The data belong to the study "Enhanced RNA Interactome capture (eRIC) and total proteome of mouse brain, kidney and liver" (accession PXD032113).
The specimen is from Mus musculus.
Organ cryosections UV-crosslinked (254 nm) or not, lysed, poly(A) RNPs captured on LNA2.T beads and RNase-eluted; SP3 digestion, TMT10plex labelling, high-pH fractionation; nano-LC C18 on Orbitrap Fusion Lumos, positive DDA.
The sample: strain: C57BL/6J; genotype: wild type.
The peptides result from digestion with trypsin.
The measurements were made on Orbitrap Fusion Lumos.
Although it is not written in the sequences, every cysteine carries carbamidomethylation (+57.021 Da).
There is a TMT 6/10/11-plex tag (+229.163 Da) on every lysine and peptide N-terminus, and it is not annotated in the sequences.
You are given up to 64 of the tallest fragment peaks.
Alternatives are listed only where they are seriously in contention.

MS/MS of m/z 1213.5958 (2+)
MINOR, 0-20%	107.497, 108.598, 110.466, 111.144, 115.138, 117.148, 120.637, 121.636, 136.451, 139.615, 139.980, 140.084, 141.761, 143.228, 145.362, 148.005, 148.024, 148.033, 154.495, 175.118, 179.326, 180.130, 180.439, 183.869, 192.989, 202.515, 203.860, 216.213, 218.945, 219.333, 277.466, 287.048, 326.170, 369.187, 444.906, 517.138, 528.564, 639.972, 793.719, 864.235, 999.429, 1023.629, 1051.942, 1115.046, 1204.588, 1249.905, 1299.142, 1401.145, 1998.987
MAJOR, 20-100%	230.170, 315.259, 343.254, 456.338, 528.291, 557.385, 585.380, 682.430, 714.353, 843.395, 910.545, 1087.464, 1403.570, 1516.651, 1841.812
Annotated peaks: y1 +R at 175.118; y6 at 528.291; y8 +GE at 714.353; y9 +E at 843.395; y11 +ED at 1087.464; y15 at 1403.570; y16 +L at 1516.651; y19 +PLD at 1841.812; b1 +L at 343.254; b2 +L at 456.338; b3 +E at 585.380; b4 +P at 682.430; b6 +LD at 910.545; b7 +L at 1023.629; y4-NH3 at 369.187; a1 at 315.259; a3 at 557.385; p-H2O++ at 1204.588; int PLD at 326.170; cleaved tag at 230.170
Likeliest peptide: LLEPLDLSGGDEDEGEAAGGPR [high, 99%]
Modified residues: only the fixed ones
Molecular formula: C99[13C]4H165N26[15N]O40
Calculated mass: 2425.1812 Da
Intensity explained: 61%
Cleavages seen: 11 of 21